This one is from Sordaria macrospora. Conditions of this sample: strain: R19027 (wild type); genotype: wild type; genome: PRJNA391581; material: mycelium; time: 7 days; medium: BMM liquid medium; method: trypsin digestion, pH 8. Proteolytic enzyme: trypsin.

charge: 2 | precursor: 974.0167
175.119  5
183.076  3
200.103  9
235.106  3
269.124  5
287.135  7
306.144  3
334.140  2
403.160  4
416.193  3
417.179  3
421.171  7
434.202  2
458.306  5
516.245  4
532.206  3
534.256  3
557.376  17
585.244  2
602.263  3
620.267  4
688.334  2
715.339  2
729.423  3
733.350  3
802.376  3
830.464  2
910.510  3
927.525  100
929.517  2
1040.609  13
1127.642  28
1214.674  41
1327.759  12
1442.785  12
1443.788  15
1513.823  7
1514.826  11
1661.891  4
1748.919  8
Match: AQSFADLSSLPTGDVGLLR
Assignment confidence: 99%
Theoretical neutral mass: 1946.0109 Da
Matched intensity: 91%
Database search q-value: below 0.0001
Protein match: SET domain-containing protein (SMACR_06551, A0A8S8ZS57)
Species: Sordaria macrospora
Precursor neutral mass: 1946.019 Da
Assignments: 175.12 -> y1, 183.08 -> b2-17, 200.10 -> b2, 235.11 -> int SF, 269.12 -> b3-18, 287.14 -> b3, 306.14 -> int SFA, 334.14 -> int FAD, 416.19 -> b4-18, 417.18 -> b4-17, 421.17 -> int SFAD, 434.20 -> b4, 458.31 -> y4, 557.38 -> y5, 602.26 -> b6-18, 620.27 -> b6, 715.34 -> b7-18, 729.42 -> y7, 733.35 -> b7, 802.38 -> b8-18, 830.46 -> y8, 927.53 -> y9, 1040.61 -> y10, 1127.64 -> y11, 1214.67 -> y12, 1327.76 -> y13, 1442.79 -> y14, 1443.79 -> y14 13C, 1513.82 -> y15, 1514.83 -> y15 13C